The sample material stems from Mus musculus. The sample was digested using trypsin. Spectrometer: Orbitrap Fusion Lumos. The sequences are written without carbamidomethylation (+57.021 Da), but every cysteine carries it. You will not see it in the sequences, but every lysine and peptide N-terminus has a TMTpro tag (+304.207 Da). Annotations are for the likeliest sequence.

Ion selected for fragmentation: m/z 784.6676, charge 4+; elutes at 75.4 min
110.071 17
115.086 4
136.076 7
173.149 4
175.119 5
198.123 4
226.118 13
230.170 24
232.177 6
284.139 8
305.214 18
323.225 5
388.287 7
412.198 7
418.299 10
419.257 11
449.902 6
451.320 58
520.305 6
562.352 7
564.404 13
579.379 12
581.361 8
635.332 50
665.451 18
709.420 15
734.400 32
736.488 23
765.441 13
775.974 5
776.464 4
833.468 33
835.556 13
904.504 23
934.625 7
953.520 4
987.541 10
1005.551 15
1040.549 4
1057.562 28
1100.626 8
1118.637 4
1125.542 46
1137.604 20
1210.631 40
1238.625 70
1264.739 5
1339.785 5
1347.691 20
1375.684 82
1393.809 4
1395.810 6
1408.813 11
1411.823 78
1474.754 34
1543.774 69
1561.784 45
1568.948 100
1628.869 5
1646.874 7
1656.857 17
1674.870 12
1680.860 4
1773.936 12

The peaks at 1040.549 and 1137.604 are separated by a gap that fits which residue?
Gap 97.055: proline (P), residue mass 97.053.

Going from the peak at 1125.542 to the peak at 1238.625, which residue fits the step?
The separation is 113.083, consistent with leucine or isoleucine (L/I) at residue mass 113.084.

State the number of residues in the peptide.
Peptide length = 22 residues.

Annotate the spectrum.
m/z 110.071: imm H
m/z 198.123: internal PQ-CO
m/z 226.118: internal PQ
m/z 305.214: intact tag
m/z 451.320: y1
m/z 562.352: y2-NH3
m/z 579.379: y2
m/z 765.441: y4
m/z 953.520: y6
m/z 1040.549: y7
m/z 1125.542: b6
m/z 1137.604: y8
m/z 1210.631: a7
m/z 1238.625: b7
m/z 1347.691: a8
m/z 1375.684: b8
m/z 1474.754: b9
m/z 1543.774: b10-H2O
m/z 1561.784: b10
m/z 1646.874: a11
m/z 1656.857: b11-H2O
m/z 1674.870: b11
m/z 1773.936: b12

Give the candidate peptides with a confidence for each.
RENFCNIHVSLVPQPSSTGEQK - 99%

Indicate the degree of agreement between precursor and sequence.
The calculated m/z is 784.6680, so the error is -0.5 ppm.

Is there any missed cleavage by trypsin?
The missed-cleavage count is 1, with no cut after R1.

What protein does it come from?
CTP synthase 1 (Ctps1, P70698), residues 172 to 193.